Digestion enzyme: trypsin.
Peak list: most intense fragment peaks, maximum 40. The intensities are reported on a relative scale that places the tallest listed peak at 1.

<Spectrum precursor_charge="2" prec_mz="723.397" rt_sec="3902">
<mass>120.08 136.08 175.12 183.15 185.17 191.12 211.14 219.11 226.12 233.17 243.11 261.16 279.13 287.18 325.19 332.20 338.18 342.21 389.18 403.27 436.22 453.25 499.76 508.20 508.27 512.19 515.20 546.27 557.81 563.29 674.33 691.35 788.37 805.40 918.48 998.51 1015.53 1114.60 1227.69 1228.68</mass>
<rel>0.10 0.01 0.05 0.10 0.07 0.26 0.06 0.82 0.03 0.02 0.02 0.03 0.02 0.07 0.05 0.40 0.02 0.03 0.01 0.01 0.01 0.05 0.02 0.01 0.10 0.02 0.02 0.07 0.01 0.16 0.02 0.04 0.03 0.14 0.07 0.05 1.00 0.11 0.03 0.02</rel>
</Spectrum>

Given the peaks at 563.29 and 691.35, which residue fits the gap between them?
Observed difference: 128.06. Matching residue: glutamine (Q). Residue mass: 128.06.

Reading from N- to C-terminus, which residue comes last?
Arginine [R].

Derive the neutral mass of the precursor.
1444.779 Da; that is (m/z − 1.00728) times 2.

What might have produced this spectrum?
1) AFIVPLNQPQYR 99%

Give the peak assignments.
1015.53 is y8, 219.11 is b2, 332.20 is b3, 191.12 is a2, 563.29 is y4, 805.40 is y6, 1114.60 is y9, 183.15 is internal PL-CO, 508.27 is y8++, 120.08 is Imm-F, 918.48 is y7, 546.27 is y4-NH3, 211.14 is internal PL, 453.25 is internal PLNQ, 325.19 is internal PLN, 998.51 is y8-NH3, 175.12 is y1, 691.35 is y5, 226.12 is internal QP, 1227.69 is y10, 788.37 is y6-NH3, 261.16 is internal FI, 233.17 is internal FI-CO, 499.76 is y8-NH3++, 674.33 is y5-NH3, 243.11 is internal NQ, 338.18 is y2, 557.81 is y9++, 389.18 is internal PQY, 136.08 is Imm-Y

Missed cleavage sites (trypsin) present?
There are none.

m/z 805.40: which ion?
You are looking at y6 at m/z 805.40, which corresponds to the last 6 residues (NQPQYR), charge 1+.